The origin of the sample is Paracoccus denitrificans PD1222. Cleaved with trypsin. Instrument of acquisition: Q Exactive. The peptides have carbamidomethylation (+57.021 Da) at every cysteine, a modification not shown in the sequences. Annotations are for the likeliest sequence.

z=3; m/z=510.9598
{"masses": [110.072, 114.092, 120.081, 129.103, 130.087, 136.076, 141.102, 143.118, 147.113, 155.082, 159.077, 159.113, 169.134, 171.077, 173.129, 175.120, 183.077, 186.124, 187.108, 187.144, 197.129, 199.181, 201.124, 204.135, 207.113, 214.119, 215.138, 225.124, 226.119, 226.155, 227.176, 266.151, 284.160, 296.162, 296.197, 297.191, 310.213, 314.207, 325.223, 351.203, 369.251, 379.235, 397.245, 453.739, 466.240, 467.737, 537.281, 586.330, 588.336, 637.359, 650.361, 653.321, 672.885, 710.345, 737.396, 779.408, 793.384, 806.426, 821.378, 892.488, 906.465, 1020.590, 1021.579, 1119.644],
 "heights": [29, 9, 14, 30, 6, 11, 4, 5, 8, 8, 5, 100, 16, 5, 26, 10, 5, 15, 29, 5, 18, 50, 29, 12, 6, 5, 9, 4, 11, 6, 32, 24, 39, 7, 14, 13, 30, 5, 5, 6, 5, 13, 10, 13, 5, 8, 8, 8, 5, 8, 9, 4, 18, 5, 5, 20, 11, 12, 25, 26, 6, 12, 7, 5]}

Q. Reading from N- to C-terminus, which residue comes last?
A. That is arginine (R).

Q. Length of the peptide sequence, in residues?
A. Residue count: 14.

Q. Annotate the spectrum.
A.
| m/z | ion |
|---|---|
| 175.120 | y1 +R |
| 466.240 | y3 +QY |
| 537.281 | y4 +A |
| 650.361 | y5 +L |
| 779.408 | y6 +E |
| 892.488 | y7 +L |
| 1020.590 | y8 +K |
| 1119.644 | y9 +V |
| 637.359 | y11(2+) +GP |
| 672.885 | y12(2+) +A |
| 187.108 | b2 +SV |
| 588.336 | b12-H2O(2+) |
| 159.113 | a2 |
| 226.119 | internal-AGP |
| 325.223 | internal-PVK |
| 136.076 | immonium Y |

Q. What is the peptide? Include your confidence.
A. SVAGPVKLELAQYR
Match confidence: 0.99

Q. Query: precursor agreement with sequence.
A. The computed m/z is 510.9595; the error is therefore +0.6 ppm.